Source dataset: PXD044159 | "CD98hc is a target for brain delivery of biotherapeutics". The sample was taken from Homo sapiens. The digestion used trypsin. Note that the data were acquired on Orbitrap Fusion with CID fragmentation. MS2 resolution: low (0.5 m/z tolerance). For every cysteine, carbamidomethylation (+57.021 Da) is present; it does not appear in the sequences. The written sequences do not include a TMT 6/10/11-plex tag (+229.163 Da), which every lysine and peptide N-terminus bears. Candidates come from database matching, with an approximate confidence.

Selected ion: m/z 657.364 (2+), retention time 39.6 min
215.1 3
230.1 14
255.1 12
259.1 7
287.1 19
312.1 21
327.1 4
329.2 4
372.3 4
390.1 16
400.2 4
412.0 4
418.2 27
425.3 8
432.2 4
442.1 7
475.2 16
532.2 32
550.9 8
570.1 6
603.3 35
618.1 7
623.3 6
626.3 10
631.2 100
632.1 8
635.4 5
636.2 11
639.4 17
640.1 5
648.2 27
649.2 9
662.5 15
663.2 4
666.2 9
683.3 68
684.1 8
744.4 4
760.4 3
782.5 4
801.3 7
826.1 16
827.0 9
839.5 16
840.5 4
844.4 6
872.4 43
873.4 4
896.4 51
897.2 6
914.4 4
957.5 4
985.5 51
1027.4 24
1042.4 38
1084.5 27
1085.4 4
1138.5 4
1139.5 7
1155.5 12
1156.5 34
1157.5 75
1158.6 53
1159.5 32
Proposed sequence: GMGGVP[+15.9949]GALGPR
Certainty: 90%
Modified residues: oxidation on P6
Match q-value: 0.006
Protein's organism: Homo sapiens
Neutral mass: 1312.713 Da
Interpreted peaks:
631.2,b5
683.3,y7
985.5,b9
896.4,y10
872.4,b8
1042.4,b10
603.3,a5
532.2,b4
418.2,b2
648.2,parent-H2O++
1027.4,y11
312.1,y3-NH3
287.1,b1
475.2,b3
839.5,y9
390.1,a2
255.1,y2-NH3
684.1,y7 13C
425.3,y4-NH3
632.1,b5 13C
259.1,a1
1139.5,b11
442.1,y4
801.3,b7
844.4,a8
957.5,a9
873.4,b8 13C
329.2,y3
400.2,b2-H2O
840.5,y9 13C
744.4,b6